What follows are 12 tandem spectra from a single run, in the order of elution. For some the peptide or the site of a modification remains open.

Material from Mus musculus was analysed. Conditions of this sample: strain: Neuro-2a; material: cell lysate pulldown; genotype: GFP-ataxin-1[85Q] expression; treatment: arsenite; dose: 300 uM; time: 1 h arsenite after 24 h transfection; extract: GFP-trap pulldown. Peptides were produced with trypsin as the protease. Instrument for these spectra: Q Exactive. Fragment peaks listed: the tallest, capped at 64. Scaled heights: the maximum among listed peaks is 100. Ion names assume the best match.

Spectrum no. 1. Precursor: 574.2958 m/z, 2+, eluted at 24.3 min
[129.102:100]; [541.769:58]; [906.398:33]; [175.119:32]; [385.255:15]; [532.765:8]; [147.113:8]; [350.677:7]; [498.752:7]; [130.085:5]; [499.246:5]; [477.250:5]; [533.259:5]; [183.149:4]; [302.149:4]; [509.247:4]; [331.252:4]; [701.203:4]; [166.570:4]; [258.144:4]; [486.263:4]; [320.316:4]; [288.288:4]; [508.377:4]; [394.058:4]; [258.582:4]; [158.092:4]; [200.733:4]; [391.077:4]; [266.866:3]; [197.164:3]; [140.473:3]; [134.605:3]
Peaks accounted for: nothing assigned
Suggested sequence: none found

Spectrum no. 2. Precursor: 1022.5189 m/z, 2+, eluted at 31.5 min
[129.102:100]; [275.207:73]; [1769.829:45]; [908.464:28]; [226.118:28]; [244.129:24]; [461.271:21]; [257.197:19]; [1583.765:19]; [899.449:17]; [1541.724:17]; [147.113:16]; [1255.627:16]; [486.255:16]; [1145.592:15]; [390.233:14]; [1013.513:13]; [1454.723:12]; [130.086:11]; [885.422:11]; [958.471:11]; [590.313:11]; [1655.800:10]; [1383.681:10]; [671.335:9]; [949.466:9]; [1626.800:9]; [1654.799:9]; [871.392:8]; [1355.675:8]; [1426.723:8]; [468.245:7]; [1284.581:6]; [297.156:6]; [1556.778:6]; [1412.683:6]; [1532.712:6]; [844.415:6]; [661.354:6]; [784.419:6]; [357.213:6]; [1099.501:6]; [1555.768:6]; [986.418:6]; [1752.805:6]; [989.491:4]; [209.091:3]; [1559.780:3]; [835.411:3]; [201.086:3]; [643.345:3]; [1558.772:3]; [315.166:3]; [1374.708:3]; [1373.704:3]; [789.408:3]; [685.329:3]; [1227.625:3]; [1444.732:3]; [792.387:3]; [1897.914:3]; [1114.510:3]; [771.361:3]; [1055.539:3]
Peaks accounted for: 147.11 y1 | 275.21 y2 | 390.23 y3 | 461.27 y4 | 1583.77 b16 | 792.39 b16++ | 1654.80 b17 | 1769.83 b18 | 885.42 b18++ | 1897.91 b19 | 949.47 b19++ | 129.10 y1-H2O | 130.09 y1-NH3 | 257.20 y2-H2O | 1752.81 b18-NH3 | 1555.77 a16 | 1626.80 a17 | 1013.51 parent-H2O++ | 315.17 int ADK | 1556.78 a16 isotope | 1655.80 b17 isotope
Suggested sequence: (-17.03)-QQTPPGLCPLAGNSVHADKK, probability 90%
Molecular formula: C88H142N26O28S
Calculated mass: 2043.0208 Da
Organism: Mus musculus

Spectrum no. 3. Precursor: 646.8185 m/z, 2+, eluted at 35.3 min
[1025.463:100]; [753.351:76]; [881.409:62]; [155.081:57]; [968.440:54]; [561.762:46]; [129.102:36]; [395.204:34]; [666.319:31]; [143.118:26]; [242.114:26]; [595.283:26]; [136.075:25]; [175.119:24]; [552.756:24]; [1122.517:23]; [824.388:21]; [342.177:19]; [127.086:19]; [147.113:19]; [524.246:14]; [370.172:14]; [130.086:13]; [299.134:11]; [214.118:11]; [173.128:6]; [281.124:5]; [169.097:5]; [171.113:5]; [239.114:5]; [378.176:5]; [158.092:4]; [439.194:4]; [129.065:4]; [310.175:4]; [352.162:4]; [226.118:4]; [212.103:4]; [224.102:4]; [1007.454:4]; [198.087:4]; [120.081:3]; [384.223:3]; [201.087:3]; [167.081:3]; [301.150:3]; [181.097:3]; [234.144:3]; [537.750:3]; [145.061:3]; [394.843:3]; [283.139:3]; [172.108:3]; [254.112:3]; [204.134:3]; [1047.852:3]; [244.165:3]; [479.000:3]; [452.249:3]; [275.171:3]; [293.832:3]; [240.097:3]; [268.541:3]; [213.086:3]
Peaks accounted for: 175.12 y1 | 395.20 y3 | 524.25 y4 | 595.28 y5 | 666.32 y6 | 753.35 y7 | 824.39 y8 | 881.41 y9 | 968.44 y10 | 1025.46 y11 | 1122.52 y12 | 561.76 y12++ | 171.11 b2 | 158.09 y1-NH3 | 378.18 y3-NH3 | 1007.45 y11-H2O | 552.76 y12-H2O++ | 143.12 a2 | 127.09 int PG-CO | 129.07 int GA | 145.06 int GS | 155.08 int PG | 201.09 int AE | 224.10 int PGS-H2O | 242.11 int PGS | 299.13 int PGSG | 301.15 int ASAA | 370.17 int PGSGA | 136.08 imm. Y
Suggested sequence: GLPGSGASAAEGYR, probability 99%
Molecular formula: C54H85N17O20
Calculated mass: 1291.6157 Da

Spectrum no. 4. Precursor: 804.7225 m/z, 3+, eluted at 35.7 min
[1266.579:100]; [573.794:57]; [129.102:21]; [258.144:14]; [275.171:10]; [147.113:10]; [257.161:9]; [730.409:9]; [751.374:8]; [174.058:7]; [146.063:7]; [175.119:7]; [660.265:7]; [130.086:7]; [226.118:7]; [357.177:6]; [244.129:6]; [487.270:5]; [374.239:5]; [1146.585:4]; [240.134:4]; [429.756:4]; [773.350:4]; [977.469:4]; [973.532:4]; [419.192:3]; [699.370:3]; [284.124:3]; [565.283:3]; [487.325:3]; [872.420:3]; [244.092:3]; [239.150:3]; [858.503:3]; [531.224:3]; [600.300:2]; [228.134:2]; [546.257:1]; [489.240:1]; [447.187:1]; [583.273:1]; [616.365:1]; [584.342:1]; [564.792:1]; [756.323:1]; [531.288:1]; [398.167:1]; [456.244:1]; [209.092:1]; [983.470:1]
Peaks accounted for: 175.12 y1 | 489.24 y8++ | 1266.58 y11 | 584.34 b6 | 1146.59 b12 | 872.42 b9-NH3 | 129.10 a2 | 240.13 int AVS-H2O | 258.14 int AVS
Suggested sequence: GVNVTLTCTAVSSSDSPMSTIWR, probability 45% / PQDGFDM(+15.99)FAQTRGNSLAEQRK, probability 20% / another sequence or form, probability 35%
Another sequence also explains some of the peaks.

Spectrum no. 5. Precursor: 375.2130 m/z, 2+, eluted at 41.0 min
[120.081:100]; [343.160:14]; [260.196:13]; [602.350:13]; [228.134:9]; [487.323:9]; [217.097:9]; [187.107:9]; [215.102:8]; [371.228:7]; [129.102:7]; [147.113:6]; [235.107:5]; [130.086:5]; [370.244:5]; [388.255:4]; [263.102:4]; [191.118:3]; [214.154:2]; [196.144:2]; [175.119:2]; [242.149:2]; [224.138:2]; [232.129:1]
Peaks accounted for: 147.11 y1 | 260.20 y2 | 343.16 b4 | 129.10 y1-H2O | 130.09 y1-NH3 | 228.13 a3 | 217.10 int SF-H2O | 235.11 int SF | 120.08 imm. F
Suggested sequence: APSSFLK, probability 40% / another sequence or form, probability 60%

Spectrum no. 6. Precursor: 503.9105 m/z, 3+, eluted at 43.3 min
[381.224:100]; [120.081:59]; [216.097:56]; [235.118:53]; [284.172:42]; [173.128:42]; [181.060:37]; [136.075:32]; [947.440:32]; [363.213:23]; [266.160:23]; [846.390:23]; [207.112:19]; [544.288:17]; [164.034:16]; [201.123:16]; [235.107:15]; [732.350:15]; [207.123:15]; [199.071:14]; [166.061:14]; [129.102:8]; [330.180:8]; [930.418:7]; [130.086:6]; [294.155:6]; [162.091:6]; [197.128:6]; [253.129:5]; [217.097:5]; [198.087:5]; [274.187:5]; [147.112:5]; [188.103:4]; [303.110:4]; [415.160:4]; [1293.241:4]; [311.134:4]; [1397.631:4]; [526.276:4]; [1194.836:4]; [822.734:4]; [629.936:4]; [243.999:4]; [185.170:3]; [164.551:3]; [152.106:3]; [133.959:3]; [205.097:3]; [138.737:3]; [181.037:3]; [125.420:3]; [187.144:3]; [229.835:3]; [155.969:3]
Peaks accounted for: 147.11 y1 | 284.17 y2 | 381.22 y3 | 544.29 y4 | 732.35 y6 | 846.39 y7 | 947.44 y8 | 216.10 b2 | 129.10 y1-H2O | 130.09 y1-NH3 | 266.16 y2-H2O | 363.21 y3-H2O | 526.28 y4-H2O | 930.42 y8-NH3 | 198.09 b2-H2O | 199.07 b2-NH3 | 188.10 a2 | 173.13 int SL-CO | 201.12 int SL | 207.11 int FS-CO | 207.12 int PH-CO | 217.10 int FS-H2O | 235.11 int FS | 235.12 int PH | 303.11 int NGM | 120.08 imm. F | 136.08 imm. Y
Suggested sequence: SQFSLTNGMYPHK, probability 99%
Molecular formula: C67H100N18O20S
Calculated mass: 1508.7082 Da
Organism: Mus musculus

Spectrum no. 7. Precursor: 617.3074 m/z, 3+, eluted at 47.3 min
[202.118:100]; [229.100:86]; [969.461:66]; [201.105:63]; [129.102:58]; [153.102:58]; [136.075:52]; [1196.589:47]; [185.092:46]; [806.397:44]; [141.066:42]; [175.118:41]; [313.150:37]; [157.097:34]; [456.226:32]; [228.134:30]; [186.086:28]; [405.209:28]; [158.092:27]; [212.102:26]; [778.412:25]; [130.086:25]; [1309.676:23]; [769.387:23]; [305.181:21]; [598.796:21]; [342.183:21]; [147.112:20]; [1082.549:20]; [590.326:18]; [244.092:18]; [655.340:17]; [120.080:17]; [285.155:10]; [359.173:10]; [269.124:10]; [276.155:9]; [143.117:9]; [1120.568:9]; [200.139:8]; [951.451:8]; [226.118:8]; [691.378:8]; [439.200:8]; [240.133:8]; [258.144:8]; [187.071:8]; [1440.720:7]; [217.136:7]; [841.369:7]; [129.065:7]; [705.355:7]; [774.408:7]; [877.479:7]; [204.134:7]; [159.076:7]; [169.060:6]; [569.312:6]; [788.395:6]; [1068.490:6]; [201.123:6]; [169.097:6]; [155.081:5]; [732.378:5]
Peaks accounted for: nothing assigned
Suggested sequence: no reliable match

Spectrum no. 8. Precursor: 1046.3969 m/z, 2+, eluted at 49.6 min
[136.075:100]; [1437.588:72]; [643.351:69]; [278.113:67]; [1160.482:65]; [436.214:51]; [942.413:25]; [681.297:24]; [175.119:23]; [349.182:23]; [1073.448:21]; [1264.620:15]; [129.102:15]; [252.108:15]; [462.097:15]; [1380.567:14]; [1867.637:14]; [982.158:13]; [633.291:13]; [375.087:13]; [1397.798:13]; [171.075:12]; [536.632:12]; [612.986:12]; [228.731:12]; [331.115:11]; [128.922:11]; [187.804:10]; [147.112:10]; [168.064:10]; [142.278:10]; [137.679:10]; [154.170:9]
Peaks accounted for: 175.12 y1 | 349.18 y3 | 436.21 y4 | 681.30 y6 | 942.41 y8 | 1073.45 y9 | 1160.48 y10 | 1380.57 y12 | 1437.59 y13 | 278.11 b3 | 136.08 imm. Y
Suggested sequence: GGYM(+15.99)DDGGYSMNFNMSSSR, probability 99%
Molecular formula: C84H122N24O33S3
Calculated mass: 2090.7768 Da

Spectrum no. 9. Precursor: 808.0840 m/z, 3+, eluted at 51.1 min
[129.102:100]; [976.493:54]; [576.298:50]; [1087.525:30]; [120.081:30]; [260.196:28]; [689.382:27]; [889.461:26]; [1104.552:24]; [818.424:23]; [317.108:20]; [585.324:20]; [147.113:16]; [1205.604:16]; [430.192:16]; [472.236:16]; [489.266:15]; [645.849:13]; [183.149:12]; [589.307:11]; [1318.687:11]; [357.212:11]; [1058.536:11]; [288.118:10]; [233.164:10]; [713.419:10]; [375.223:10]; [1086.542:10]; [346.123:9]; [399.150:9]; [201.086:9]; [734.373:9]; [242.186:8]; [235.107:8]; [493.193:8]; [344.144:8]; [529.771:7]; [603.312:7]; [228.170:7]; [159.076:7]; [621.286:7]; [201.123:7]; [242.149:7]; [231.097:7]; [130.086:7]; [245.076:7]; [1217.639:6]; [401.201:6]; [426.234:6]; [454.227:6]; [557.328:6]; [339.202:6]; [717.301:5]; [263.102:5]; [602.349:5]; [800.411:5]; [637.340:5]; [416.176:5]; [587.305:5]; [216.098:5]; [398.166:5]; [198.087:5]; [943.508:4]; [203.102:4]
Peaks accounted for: 147.11 y1 | 260.20 y2 | 375.22 y3 | 489.27 y4 | 576.30 y5 | 689.38 y6 | 818.42 y7 | 889.46 y8 | 976.49 y9 | 1104.55 y10 | 1217.64 y11 | 228.17 b2 | 357.21 b3 | 472.24 b4 | 585.32 b5 | 713.42 b6 | 943.51 b8 | 1058.54 b9 | 529.77 b9++ | 1205.60 b10 | 1318.69 b11 | 129.10 y1-H2O | 130.09 y1-NH3 | 242.19 y2-H2O | 800.41 y7-H2O | 401.20 y7-NH3++ | 1086.54 y10-H2O | 1087.53 y10-NH3 | 339.20 b3-H2O | 454.23 b4-H2O | 557.33 a5 | 159.08 int SA | 198.09 int QS-H2O | 201.09 int AE | 201.12 int IS | 203.10 int TE-CO | 216.10 int QS | 231.10 int TE | 235.11 int DF-CO | 242.15 int IQ | 245.08 int ED | 263.10 int DF | 288.12 int SAE | 317.11 int SND | 344.14 int VED | 346.12 int TED | 416.18 int QSAE | 430.19 int ISND | 493.19 int TEDF | 120.08 imm. F
Suggested sequence: KVEDLKTEDFIQSAEISNDLK, probability 99%
Molecular formula: C105H172N26O39
Calculated mass: 2421.2275 Da
Organism: Mus musculus

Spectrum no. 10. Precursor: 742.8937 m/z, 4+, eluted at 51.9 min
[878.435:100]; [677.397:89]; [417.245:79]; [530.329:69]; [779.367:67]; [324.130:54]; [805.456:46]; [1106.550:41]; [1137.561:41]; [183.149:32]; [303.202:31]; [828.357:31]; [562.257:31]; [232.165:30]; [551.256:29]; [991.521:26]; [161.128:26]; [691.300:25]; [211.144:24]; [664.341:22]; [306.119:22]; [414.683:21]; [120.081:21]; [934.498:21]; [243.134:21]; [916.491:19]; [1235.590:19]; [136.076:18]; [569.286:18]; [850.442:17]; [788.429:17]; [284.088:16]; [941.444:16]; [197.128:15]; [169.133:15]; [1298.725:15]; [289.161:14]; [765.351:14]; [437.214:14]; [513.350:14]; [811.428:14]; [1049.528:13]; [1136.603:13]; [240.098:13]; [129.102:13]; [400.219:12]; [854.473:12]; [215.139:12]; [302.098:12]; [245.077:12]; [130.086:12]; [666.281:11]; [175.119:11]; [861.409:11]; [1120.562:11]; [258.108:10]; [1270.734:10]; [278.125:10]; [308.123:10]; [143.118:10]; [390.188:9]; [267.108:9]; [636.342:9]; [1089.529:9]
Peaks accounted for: 175.12 y1 | 289.16 y2 | 562.26 y5 | 691.30 y6 | 828.36 y7 | 414.68 y7++ | 941.44 y8 | 1137.56 y10 | 569.29 y10++ | 1136.60 y20++ | 324.13 b3 | 811.43 b14++ | 916.49 b16++ | 306.12 b3-H2O | 664.34 b12-H2O++ | 437.21 int LHEG | 136.08 imm. Y
Suggested sequence: EGHPIYPQLRPGYIPIPVLHEGSENR, probability 90%
Molecular formula: C135H206N38O38
Calculated mass: 2967.5355 Da
Organism: Mus musculus

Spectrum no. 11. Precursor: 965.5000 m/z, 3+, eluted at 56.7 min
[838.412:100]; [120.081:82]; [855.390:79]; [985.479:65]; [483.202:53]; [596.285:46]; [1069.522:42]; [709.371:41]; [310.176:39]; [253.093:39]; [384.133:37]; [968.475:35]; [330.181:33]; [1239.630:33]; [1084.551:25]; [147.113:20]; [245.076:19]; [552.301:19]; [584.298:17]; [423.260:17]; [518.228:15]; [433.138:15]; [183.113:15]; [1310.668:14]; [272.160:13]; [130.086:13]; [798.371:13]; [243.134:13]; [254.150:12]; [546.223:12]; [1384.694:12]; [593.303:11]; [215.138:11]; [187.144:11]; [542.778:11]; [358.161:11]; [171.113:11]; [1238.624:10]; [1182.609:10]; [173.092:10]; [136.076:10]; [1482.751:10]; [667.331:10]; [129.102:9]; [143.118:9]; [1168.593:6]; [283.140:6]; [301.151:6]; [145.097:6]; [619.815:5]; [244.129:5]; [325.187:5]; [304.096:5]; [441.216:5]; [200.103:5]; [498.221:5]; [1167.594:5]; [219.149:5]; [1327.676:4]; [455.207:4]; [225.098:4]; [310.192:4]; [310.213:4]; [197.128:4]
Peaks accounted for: nothing assigned
Suggested sequence: no peptide assigned

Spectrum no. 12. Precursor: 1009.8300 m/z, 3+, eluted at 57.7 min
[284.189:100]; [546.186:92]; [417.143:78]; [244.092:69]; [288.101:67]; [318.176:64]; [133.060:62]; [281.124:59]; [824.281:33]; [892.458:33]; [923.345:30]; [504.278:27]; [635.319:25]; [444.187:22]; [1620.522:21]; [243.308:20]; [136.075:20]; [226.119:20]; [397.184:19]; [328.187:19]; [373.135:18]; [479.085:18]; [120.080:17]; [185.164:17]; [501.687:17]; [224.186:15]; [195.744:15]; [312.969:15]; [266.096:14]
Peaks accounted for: 318.18 y3 | 504.28 y5 | 635.32 y6 | 892.46 y9 | 288.10 b2 | 417.14 b3 | 546.19 b4 | 824.28 b6 | 923.35 b7 | 244.09 int NE | 328.19 int DVI | 373.14 int NEE | 136.08 imm. Y
Suggested sequence: (+42.01)-MNEEYDVIVLGTGLTECILSGIMSVNGK, probability 90%
Molecular formula: C130H215N31O45S3
Calculated mass: 3026.4650 Da
Organism: Mus musculus